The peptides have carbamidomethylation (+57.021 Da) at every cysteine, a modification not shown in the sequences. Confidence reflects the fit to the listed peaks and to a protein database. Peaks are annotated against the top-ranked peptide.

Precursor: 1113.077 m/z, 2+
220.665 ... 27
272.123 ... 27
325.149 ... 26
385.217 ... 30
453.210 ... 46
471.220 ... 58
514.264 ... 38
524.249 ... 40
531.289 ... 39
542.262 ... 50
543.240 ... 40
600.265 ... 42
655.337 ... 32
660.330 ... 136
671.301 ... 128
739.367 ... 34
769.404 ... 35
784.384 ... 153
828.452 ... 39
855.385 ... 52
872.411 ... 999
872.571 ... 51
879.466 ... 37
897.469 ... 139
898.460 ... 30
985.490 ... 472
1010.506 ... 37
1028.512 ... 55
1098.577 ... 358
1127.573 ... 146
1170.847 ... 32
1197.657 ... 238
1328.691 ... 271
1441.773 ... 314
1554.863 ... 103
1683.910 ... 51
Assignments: 531.29 = y4; 660.33 = y5 +E; 872.41 = y7 +PD; 985.49 = y8 +L; 1098.58 = y9 +L; 1197.66 = y10 +V; 1328.69 = y11 +M; 1441.77 = y12 +I; 1554.86 = y13 +I; 1683.91 = y14 +E; 272.12 = b3 +EAA; 471.22 = b5 +AQ; 542.26 = b6 +A; 671.30 = b7 +E; 784.38 = b8 +I; 897.47 = b9 +I; 1028.51 = b10 +M; 1127.57 = b11 +V; 385.22 = y3-H2O; 514.26 = y4-NH3; 855.39 = y7-NH3; 325.15 = b4-H2O; 453.21 = b5-H2O; 524.25 = b6-H2O; 879.47 = b9-H2O; 1010.51 = b10-H2O
Peptide call: EAAAQAEIIMVLLPDEQQQK - 99%
Calculated mass: 2224.1409 Da
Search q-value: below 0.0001
Protein's organism: Bacillus subtilis
Residues whose order the peaks leave open: E1-A3, A4-Q5, P14-D15, Q17-K20

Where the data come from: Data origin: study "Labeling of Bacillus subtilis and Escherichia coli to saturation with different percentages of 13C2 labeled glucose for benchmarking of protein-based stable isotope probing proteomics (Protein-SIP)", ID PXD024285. Organisms in this study: Escherichia coli and Bacillus subtilis subsp. subtilis 6051-HGW. The sample: strain: ATCC 6051; material: cells; medium: Bacillus minimal medium with glucose; treatment: glucose-2-13C labeling; dose: 0% 13C2 glucose (natural abundance). The proteins underwent trypsin digestion. The spectra come from Q Exactive Plus, and fragmentation was by HCD.